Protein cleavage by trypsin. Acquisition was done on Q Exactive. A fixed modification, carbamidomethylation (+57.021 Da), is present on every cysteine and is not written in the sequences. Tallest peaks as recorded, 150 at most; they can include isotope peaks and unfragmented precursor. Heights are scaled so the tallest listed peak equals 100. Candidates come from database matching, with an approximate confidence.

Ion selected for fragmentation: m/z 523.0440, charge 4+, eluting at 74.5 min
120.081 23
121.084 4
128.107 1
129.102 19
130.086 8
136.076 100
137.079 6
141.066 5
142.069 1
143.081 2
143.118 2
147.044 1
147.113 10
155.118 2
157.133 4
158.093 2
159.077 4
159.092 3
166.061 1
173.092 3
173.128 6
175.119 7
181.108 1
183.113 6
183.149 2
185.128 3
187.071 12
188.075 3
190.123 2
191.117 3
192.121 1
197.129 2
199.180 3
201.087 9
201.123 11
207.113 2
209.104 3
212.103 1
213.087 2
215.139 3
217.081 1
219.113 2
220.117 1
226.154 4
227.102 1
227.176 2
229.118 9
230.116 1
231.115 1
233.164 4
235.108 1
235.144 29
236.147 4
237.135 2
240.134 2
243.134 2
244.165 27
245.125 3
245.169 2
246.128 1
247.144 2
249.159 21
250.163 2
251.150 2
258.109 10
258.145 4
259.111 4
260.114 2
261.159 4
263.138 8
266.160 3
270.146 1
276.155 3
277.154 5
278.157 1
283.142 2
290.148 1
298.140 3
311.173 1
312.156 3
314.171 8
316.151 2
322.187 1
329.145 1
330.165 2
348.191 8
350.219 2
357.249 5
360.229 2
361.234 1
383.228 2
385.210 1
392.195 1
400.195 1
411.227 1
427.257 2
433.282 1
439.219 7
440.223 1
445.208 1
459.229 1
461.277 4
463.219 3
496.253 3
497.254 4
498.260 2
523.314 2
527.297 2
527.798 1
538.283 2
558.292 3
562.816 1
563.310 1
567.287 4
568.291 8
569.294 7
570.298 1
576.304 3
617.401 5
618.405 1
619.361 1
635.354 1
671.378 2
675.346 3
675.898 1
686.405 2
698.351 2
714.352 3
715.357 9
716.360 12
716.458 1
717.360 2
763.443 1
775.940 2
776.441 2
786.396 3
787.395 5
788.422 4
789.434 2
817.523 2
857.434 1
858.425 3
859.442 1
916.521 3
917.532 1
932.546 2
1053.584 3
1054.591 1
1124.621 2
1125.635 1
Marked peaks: 129.10 = y1-H2O, 130.09 = y1-NH3, 136.08 = imm. Y, 137.08 = imm. Y M+1, 147.11 = y1, 235.14 = a2, 236.15 = a2 M+1, 245.13 = b2-H2O, 258.15 = y2-H2O, 263.14 = b2, 276.16 = y2, 314.17 = int(IAE), 322.19 = int(LAH), 348.19 = int(YIA), 350.22 = int(IHV), 400.20 = int(HVY), 427.26 = int(IAEL), 439.22 = y3, 440.22 = y3 M+1, 527.30 = y8^2+, 527.80 = y8^2+ M+1, 538.28 = y4, 562.82 = y9^2+, 619.36 = y10^2+, 675.35 = y5, 675.90 = y11^2+, 775.94 = y13^2+, 776.44 = b13^2+, 788.42 = y6, 916.52 = y7, 917.53 = y7 M+1, 1053.58 = y8, 1054.59 = y8 M+1, 1124.62 = y9, 1125.64 = y9 M+1
Shortlist: {"YVYIAELLAHKIHVYEK": "99%"}
Modified residues: none
Elemental formula: C101H153N23O25
Precursor mass error: +2.9 ppm
Bonds covered: 13 of 16
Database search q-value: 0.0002
Residues the ladder does not order: Y1-V2, Y3-I4, A5-E6